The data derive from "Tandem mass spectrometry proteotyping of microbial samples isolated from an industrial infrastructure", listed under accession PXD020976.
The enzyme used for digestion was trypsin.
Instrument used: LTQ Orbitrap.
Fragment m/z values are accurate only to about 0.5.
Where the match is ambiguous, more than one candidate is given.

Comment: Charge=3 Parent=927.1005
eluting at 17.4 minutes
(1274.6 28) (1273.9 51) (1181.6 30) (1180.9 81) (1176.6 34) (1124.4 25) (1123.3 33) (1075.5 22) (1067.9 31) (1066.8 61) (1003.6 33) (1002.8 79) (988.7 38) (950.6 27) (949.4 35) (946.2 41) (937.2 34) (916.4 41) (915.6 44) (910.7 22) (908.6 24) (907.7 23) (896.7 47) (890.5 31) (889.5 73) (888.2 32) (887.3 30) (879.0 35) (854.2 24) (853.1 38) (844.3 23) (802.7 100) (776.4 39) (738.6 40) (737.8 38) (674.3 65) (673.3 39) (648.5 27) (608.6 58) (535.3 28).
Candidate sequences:
1. TREGNDLYHEMQETSVIQLDGESK - 0.99
PTMs: none | Mass error: +1.1 ppm | Bond coverage: 12 of 23 | Protein: ATP synthase subunit beta (LEL_05987, A0A168GC89) | Position in protein: 228-251 | Residues the ladder does not order: T1-D6, L7-Y8, H9-Q12, G21-E22, S23-K24
Explained peaks:
| m/z | ion |
|---|---|
| 535.3 | y5 |
| 648.5 | y6 |
| 673.3 | b6 |
| 737.8 | b12(2+) |
| 776.4 | y7 |
| 802.7 | b13(2+) |
| 844.3 | b14-18(2+) or b14-17(2+) |
| 853.1 | b14(2+) |
| 889.5 | y8 |
| 890.5 | y8 13C |
| 896.7 | b15(2+) |
| 916.4 | y16(2+) |
| 946.2 | b16(2+) |
| 949.4 | b8 |
| 950.6 | b8 13C |
| 988.7 | y9 |
| 1002.8 | b17(2+) |
| 1066.8 | b18(2+) |
| 1075.5 | y10 |
| 1123.3 | b19(2+) |
| 1176.6 | y11 |
| 1180.9 | b20(2+) |
| 1273.9 | b22(2+) |